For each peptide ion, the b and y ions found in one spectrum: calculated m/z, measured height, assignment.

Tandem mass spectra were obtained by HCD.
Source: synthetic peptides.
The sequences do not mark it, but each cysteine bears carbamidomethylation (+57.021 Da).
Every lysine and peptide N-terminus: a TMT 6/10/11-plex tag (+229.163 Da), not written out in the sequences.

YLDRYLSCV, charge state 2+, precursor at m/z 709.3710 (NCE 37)
118.09 (60) "y_1";
278.12 (750) "y_2";
365.15 (200) "y_3";
389.23 (700) "b_4++";
393.23 (640) "b_1";
470.76 (180) "b_5++";
478.23 (20) "y_4";
506.32 (340) "b_2";
527.30 (190) "b_6++";
570.82 (220) "b_7++";
621.34 (1000) "b_3";
641.30 (30) "y_5";
650.83 (270) "b_8++";
777.45 (50) "b_4";
797.40 (650) "y_6";
912.42 (120) "y_7";
1025.51 (250) "y_8";
1053.59 (30) "b_6";
1140.63 (30) "b_7"

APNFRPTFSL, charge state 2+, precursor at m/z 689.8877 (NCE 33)
132.10 (20) "y_1";
219.13 (90) "y_2";
301.21 (1000) "b_1";
366.20 (30) "y_3";
398.26 (20) "b_2";
408.24 (320) "b_5++";
507.29 (40) "b_7++";
512.30 (110) "b_3";
539.79 (30) "y_9++";
564.30 (140) "y_5";
580.82 (80) "b_8++";
624.34 (130) "b_9++";
659.37 (70) "b_4";
720.40 (20) "y_6";
815.47 (40) "b_5";
867.47 (20) "y_7";
981.52 (20) "y_8";
1078.57 (460) "y_9"

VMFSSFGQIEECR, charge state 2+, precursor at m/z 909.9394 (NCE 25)
175.12 (230) "y_1";
329.24 (1000) "b_1";
335.15 (710) "y_2";
460.28 (560) "b_2";
464.19 (350) "y_3";
593.23 (150) "y_4";
607.35 (450) "b_3";
694.38 (240) "b_4";
706.32 (100) "y_5";
781.41 (210) "b_5";
834.38 (30) "y_6";
928.48 (250) "b_6";
985.50 (80) "b_7";
1038.47 (170) "y_8";
1113.56 (220) "b_8";
1125.50 (290) "y_9";
1212.53 (440) "y_10";
1226.64 (310) "b_9";
1355.69 (350) "b_10";
1359.60 (480) "y_11";
1484.73 (450) "b_11";
1490.64 (870) "y_12";
1644.76 (100) "b_12"

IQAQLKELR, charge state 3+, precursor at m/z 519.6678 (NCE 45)
175.12 (1000) "y_1";
288.20 (980) "y_2";
343.25 (570) "b_1";
387.76 (20) "y_4++";
417.25 (90) "y_3";
471.31 (670) "b_2";
508.33 (20) "y_6++";
542.35 (390) "b_3";
543.85 (60) "y_7++";
570.88 (180) "b_6++";
607.87 (140) "y_8++";
635.40 (150) "b_7++";
670.41 (480) "b_4";
774.50 (50) "y_4";
783.49 (190) "b_5";
887.59 (60) "y_5";
1015.65 (50) "y_6";
1086.68 (130) "y_7";
1214.74 (80) "y_8"

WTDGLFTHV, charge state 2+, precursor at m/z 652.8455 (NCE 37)
255.15 (1000) "y_2";
356.19 (230) "y_3";
416.25 (200) "b_1";
503.26 (50) "y_4";
517.30 (80) "b_2";
594.31 (60) "b_8++";
632.32 (550) "b_3";
673.37 (50) "y_6";
689.35 (560) "b_4";
802.43 (930) "b_5";
889.44 (30) "y_8";
949.50 (570) "b_6";
1050.55 (260) "b_7"

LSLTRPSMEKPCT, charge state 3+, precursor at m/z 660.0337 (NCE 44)
120.07 (20) "y_1";
280.10 (730) "y_2";
343.25 (810) "b_1";
377.15 (740) "y_3";
400.76 (240) "b_5++";
430.29 (1000) "b_2";
449.29 (20) "b_6++";
492.81 (30) "b_7++";
543.37 (560) "b_3";
558.33 (40) "b_8++";
589.79 (10) "y_8++";
622.85 (190) "b_9++";
644.42 (260) "b_4";
667.84 (20) "y_9++";
718.37 (20) "y_10++";
734.41 (190) "y_4";
774.91 (20) "y_11++";
800.52 (40) "b_5";
818.42 (60) "y_12++";
863.45 (60) "y_5";
994.49 (40) "y_6";
1081.52 (50) "y_7";
1178.57 (140) "y_8";
1244.69 (170) "b_9"

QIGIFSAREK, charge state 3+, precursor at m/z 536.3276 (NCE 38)
120.08 (610) "imm(F)";
331.21 (40) "y_3++";
358.23 (750) "b_1";
366.73 (110) "y_4++";
376.28 (450) "y_1";
410.25 (70) "y_5++";
471.31 (220) "b_2";
483.78 (100) "y_6++";
505.32 (590) "y_2";
528.33 (810) "b_3";
540.32 (60) "y_7++";
551.83 (200) "b_8++";
568.83 (390) "y_8++";
616.35 (80) "b_9++";
625.38 (1000) "y_9++";
641.42 (740) "b_4";
661.42 (10) "y_3";
732.46 (20) "y_4";
788.49 (160) "b_5";
819.49 (40) "y_5";
875.52 (70) "b_6";
946.56 (20) "b_7";
966.56 (50) "y_6";
1136.66 (70) "y_8";
1249.75 (40) "y_9"

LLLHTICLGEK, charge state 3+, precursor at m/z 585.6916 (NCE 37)
343.25 (120) "b_1";
353.74 (640) "b_4++";
376.28 (320) "y_1";
404.27 (700) "b_5++";
418.23 (20) "y_5++";
456.34 (370) "b_2";
460.81 (80) "b_6++";
505.32 (150) "y_2";
540.83 (110) "b_7++";
562.34 (1000) "y_3";
569.42 (1000) "b_3";
593.83 (20) "y_8++";
597.37 (10) "b_8++";
675.42 (480) "y_4";
706.48 (160) "b_4";
807.53 (60) "b_5";
835.45 (650) "y_5";
920.61 (20) "b_6";
948.54 (170) "y_6";
1049.59 (60) "y_7"

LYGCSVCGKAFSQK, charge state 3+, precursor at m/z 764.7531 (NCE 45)
343.25 (1000) "b_1";
376.28 (600) "y_1";
504.33 (200) "y_2";
506.32 (410) "b_2";
563.34 (230) "b_3";
583.87 (30) "y_6++";
591.37 (350) "y_3";
612.38 (30) "y_7++";
692.39 (30) "y_8++";
723.37 (270) "b_4";
738.43 (240) "y_4";
742.39 (90) "b_9++";
777.91 (40) "b_10++";
809.47 (260) "y_5";
810.40 (350) "b_5";
851.45 (30) "b_11++";
909.47 (140) "b_6";
1069.50 (110) "b_7";
1126.52 (90) "b_8";
1383.78 (40) "y_8"

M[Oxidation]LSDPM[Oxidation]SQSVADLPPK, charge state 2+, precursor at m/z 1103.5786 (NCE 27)
376.28 (130) "y_1";
377.21 (50) "b_1";
473.33 (70) "y_2";
490.29 (30) "b_2";
570.38 (1000) "y_3";
577.32 (40) "b_3";
683.47 (450) "y_4";
692.35 (490) "b_4";
757.91 (20) "y_12++";
798.49 (40) "y_5";
869.53 (80) "y_6";
936.44 (20) "b_6";
968.60 (20) "y_7";
1055.63 (50) "y_8";
1151.53 (20) "b_8";
1238.56 (10) "b_9";
1337.63 (20) "b_10";
1514.81 (80) "y_12";
1523.69 (80) "b_12";
1636.78 (70) "b_13"